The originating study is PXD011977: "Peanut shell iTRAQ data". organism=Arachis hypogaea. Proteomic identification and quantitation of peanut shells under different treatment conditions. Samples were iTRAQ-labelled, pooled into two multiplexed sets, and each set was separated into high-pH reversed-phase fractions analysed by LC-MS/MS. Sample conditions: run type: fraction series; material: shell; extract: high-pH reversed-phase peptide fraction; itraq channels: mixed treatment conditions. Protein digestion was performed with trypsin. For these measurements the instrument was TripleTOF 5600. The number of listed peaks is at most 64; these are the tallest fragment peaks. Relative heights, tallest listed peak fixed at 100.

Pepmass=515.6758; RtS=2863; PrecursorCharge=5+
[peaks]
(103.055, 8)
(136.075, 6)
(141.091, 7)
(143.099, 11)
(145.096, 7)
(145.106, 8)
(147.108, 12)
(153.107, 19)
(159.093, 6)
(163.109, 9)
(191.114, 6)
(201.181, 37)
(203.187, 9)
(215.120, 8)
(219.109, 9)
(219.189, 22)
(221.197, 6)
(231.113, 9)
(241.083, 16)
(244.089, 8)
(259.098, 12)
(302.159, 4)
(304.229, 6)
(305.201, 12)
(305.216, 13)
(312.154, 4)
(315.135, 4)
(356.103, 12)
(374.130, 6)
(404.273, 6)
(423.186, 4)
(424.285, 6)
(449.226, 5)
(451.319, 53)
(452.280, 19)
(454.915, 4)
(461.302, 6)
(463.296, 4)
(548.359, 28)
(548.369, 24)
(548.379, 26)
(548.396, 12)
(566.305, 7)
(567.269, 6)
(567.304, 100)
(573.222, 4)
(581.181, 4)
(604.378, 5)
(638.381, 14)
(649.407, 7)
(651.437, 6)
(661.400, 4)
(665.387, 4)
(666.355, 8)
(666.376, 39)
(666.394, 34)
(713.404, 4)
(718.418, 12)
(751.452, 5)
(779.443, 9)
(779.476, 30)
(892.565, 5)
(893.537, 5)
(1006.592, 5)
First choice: [+304.2054]-FDVLLNEEEDAQFATPK[+304.2054]
Confidence: 90%
Precursor mass error: -1.9 ppm
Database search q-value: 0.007
Stretches of unproven order: L4-N6, E7-T15
Fragment matches: a1 at 424.285, y1 at 451.319, b1 at 452.280, y2 at 548.369, b2 at 567.304, a3 at 638.381, b3 at 666.376, b6 at 1006.592